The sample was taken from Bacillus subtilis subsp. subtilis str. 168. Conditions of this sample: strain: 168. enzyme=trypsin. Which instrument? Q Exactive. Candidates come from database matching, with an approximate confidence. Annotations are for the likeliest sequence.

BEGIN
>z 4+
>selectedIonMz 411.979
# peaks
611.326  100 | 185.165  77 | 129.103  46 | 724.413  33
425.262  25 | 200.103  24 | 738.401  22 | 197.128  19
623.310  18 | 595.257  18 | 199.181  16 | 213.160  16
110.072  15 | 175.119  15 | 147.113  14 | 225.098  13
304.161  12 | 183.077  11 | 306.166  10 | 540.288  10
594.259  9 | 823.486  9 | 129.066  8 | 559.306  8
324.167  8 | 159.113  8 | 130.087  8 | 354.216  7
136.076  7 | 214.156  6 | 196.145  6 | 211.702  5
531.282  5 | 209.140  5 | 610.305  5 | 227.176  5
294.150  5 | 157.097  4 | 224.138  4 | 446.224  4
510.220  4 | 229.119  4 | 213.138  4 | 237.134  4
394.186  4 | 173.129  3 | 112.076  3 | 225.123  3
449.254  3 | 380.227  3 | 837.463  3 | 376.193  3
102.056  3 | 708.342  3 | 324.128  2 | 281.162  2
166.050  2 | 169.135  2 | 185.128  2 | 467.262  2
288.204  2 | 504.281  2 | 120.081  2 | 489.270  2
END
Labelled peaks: 110.072 imm(H), 129.103 y1-18, 130.087 y1-17, 147.113 y1, 214.156 a2, 224.138 b2-18, 225.123 b2-17, 281.162 b3-18, 380.227 b4-18, 467.262 b5-18, 504.281 y4, 531.282 y9^2+, 738.401 y6, 837.463 y7
Interpretation: QIGVSVSHVPHSNRK, probability 0.90
Matched intensity: 19%
Measured neutral mass: 1643.887 Da